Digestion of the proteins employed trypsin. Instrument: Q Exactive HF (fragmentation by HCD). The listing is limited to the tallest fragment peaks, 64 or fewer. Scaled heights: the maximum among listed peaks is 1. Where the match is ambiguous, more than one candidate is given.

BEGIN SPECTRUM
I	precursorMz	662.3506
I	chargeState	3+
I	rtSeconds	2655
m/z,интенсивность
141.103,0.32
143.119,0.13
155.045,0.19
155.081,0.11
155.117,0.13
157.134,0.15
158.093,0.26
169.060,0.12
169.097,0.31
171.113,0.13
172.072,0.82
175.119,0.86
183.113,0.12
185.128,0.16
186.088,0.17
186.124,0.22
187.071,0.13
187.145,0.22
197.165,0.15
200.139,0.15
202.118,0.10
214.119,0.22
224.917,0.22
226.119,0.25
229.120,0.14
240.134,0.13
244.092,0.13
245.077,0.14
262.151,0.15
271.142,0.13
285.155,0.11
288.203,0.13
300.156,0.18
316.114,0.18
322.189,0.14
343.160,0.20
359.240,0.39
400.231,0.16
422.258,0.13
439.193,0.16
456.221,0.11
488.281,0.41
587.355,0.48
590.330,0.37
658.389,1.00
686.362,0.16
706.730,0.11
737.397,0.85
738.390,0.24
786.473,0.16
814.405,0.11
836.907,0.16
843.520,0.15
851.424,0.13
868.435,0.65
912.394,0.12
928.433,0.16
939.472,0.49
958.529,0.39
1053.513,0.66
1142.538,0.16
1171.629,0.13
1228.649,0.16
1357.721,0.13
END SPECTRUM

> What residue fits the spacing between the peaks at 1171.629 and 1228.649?
Gap: 57.020 | Match: glycine (G) | Residue mass: 57.021

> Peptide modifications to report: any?
Yes. Modification(s): carbamidomethylation on K12.

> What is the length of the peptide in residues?
Residue count: 18.

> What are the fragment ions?
175.119,y1 +R
288.203,y2 +L
359.240,y3 +A
488.281,y4 +E
587.355,y5 +V
658.389,y6 +A
843.520,y7 +K[Carbamidomethyl]
422.258,y7²⁺
958.529,y8 +D
1171.629,y10 +NV
1228.649,y11 +G
1357.721,y12 +E
836.907,y15²⁺ +DEA
200.139,b2 +KA
814.405,b8
928.433,b9 +N
1142.538,b11 +VD
158.093,y1-NH3
183.113,b2-NH3
271.142,internal-GNV
300.156,internal-ALD
316.114,internal-DEA

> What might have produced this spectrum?
KALDEAEGNVDK[Carbamidomethyl]AVEALR
Estimated confidence: 0.85
Lower-ranked matches: KALDEAEGNVD[Carbamidomethyl]KAVEALR 0.05
Positional isomers that this scan does not fully resolve.

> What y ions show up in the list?
y1, y2, y3, y4, y5, y6, y7, y8, y10, y11, y12 and y15.